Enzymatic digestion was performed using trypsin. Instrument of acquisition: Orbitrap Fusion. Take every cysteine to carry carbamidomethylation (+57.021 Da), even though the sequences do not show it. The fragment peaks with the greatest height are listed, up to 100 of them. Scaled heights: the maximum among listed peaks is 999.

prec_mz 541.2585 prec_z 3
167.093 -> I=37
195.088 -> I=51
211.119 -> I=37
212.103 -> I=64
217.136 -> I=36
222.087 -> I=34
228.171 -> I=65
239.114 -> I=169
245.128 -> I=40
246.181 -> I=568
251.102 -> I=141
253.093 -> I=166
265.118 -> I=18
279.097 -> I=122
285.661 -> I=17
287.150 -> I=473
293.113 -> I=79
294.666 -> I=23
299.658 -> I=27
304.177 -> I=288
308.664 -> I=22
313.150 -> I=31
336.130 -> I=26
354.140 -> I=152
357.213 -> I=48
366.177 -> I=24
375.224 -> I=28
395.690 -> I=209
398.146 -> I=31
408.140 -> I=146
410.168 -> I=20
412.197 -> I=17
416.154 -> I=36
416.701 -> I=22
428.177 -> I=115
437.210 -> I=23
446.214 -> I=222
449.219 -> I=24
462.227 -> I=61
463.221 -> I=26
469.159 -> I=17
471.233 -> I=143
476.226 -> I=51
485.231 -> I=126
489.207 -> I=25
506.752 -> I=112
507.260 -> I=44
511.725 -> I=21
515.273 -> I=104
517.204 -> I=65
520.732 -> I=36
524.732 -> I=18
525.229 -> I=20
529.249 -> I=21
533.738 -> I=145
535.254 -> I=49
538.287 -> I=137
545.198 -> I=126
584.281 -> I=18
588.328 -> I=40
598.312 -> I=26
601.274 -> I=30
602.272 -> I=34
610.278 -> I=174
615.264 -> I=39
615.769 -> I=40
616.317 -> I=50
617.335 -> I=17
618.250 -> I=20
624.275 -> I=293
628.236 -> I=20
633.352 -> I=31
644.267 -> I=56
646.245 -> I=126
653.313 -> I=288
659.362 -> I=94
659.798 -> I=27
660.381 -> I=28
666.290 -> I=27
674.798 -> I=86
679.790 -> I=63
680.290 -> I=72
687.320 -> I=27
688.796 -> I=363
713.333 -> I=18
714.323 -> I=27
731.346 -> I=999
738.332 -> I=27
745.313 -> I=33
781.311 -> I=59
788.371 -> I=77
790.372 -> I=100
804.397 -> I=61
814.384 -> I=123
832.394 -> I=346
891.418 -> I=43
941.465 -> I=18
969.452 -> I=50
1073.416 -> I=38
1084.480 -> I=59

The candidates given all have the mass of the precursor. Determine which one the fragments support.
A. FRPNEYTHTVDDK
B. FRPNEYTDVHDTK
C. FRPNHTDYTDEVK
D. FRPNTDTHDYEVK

Which one? D, FRPNTDTHDYEVK. The matched b and y ions number 5 for A, 4 for B, 8 for C and 23 for D.

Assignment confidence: 99%
Fragment matches: 246.181 (y2 +VK); 375.224 (y3 +E); 538.287 (y4 +Y); 653.313 (y5 +D); 790.372 (y6 +H); 395.690 (y6 2+); 891.418 (y7 +T); 446.214 (y7 2+); 659.798 (y11 2+); 304.177 (b2 +FR); 515.273 (b4 +PN); 616.317 (b5 +T); 308.664 (b5 2+); 731.346 (b6 +D); 366.177 (b6 2+); 832.394 (b7 +T); 416.701 (b7 2+); 969.452 (b8 +H); 485.231 (b8 2+); 1084.480 (b9 +D); 624.275 (b10 2+ +Y); 688.796 (b11 2+ +E); 738.332 (b12 2+ +V); 228.171 (y2-H2O); 357.213 (y3-H2O); 437.210 (y7-H2O 2+); 602.272 (y10-H2O 2+); 287.150 (b2-NH3); 598.312 (b5-H2O); 299.658 (b5-H2O 2+); 713.333 (b6-H2O); 714.323 (b6-NH3); 814.384 (b7-H2O); 476.226 (b8-H2O 2+); 533.738 (b9-H2O 2+); 615.264 (b10-H2O 2+); 679.790 (b11-H2O 2+); 680.290 (b11-NH3 2+); 588.328 (a5); 804.397 (a7); 941.465 (a8); 535.254 (precursor-H2O 3+); 211.119 (int(TH-CO)); 212.103 (int(PN)); 239.114 (int(TH)); 251.102 (int(DY-CO)); 253.093 (int(HD)); 265.118 (int(YE-CO)); 279.097 (int(DY)); 293.113 (int(YE)); 313.150 (int(PNT)); 336.130 (int(DTH-H2O)); 354.140 (int(DTH)); 408.140 (int(DYE)); 416.154 (int(HDY)); 428.177 (int(PNTD)); 517.204 (int(THDY)); 545.198 (int(HDYE)); 615.769 (b10-H2O 2+ 13C)